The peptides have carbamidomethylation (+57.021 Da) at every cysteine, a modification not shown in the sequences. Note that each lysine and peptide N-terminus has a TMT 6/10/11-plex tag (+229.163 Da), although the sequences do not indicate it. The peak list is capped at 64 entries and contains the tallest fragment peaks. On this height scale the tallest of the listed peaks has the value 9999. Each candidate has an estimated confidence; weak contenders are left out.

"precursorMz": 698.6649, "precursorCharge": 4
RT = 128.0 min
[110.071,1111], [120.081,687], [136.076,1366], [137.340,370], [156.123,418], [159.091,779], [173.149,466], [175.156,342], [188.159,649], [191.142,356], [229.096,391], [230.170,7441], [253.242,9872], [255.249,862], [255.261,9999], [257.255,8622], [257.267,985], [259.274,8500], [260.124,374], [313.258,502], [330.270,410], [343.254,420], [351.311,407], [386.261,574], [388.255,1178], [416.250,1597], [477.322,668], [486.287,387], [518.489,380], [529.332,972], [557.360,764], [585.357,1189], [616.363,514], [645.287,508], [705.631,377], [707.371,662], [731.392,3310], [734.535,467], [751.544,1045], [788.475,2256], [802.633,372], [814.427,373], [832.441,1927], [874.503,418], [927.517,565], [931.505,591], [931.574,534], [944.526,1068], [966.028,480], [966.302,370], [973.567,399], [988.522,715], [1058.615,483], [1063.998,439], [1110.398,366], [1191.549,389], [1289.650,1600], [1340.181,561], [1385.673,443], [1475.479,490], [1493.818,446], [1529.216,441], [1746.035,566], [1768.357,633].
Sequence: WISDTVGVSDKKPKLDS
Confidence in the match: almost certain
Not ruled out: none
Chemical formula: C115[13C]16H215N25[15N]4O36
Calculated mass: 2790.6303 Da
Share of listed intensity explained: 27%
Source protein: Periplasmic divalent cation tolerance protein (MGAL_10B025491, A0A8B6HSX7)
Residues: 133-149
Organism: Mytilus galloprovincialis
Stretches of unproven order: V8-D10, P13-S17
Peaks accounted for: 159.091 = imm(W), 230.170 = whole tag, 388.255 = a1, 416.250 = b1, 529.332 = b2, 616.363 = b3, 731.392 = b4, 788.475 = y5, 814.427 = b5-H2O, 832.441 = b5, 931.505 = b6, 988.522 = b7, 1289.650 = b10

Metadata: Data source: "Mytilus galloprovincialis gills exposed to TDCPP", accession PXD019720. Species of origin: Mytilus galloprovincialis. Recorded for this sample: run type: fraction series; material: gills; mixed conditions: control, solvent control (acetone) and TDCPP 10 µg/L at 7 and 28 days; extract: high pH reversed-phase peptide fraction; fraction: fraction 7. Protease: trypsin. For these measurements the instrument was LTQ Orbitrap Elite.